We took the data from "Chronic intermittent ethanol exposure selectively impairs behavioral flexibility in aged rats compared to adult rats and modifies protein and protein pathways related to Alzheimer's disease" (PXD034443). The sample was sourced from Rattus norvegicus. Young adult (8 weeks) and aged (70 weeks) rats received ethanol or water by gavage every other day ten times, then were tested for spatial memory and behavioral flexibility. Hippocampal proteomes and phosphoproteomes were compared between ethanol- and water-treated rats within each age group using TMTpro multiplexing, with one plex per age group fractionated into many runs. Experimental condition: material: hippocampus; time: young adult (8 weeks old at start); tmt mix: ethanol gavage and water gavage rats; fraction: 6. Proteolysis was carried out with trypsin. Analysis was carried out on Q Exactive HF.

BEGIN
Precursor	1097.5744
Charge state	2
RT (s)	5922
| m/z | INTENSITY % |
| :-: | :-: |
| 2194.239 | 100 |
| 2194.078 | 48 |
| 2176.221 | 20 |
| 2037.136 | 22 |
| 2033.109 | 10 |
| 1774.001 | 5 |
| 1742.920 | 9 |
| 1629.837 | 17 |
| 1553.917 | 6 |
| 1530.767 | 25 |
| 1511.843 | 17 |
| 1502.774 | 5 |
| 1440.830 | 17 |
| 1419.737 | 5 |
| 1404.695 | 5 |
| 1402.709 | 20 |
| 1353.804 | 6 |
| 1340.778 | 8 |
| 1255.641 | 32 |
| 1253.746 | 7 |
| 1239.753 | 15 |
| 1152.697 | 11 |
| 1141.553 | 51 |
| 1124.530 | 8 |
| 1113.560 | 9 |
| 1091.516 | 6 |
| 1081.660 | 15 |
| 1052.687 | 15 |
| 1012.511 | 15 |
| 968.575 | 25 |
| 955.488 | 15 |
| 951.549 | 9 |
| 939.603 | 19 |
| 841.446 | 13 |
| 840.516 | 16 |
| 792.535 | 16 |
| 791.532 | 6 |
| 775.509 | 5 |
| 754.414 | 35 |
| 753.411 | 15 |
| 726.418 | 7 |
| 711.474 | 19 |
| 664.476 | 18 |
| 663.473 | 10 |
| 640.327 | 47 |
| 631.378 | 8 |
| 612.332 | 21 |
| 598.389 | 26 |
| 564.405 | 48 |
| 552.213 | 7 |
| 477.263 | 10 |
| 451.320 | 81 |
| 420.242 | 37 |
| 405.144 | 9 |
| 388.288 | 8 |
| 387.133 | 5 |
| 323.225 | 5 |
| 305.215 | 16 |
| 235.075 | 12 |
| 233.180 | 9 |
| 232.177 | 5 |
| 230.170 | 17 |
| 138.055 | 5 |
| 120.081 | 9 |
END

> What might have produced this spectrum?
M[+15.9949]SSTFIGNSTAIQELFK[+304.2071] [0.99]

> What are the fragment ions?
imm F (120.08), b2 (235.08), tag ion (305.22), b4-H2O (405.14), y1 (451.32), b5-H2O (552.21), y2 (598.39), y3 (711.47), y4 (840.52), y5-NH3 (951.55), y5 (968.58), y6 (1081.66), y7 (1152.70), y8 (1253.75), y9 (1340.78), y11 (1511.84)

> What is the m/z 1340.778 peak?
It is y9 at m/z 1340.778: the last 9 residues (STAIQELFK), charge 1+.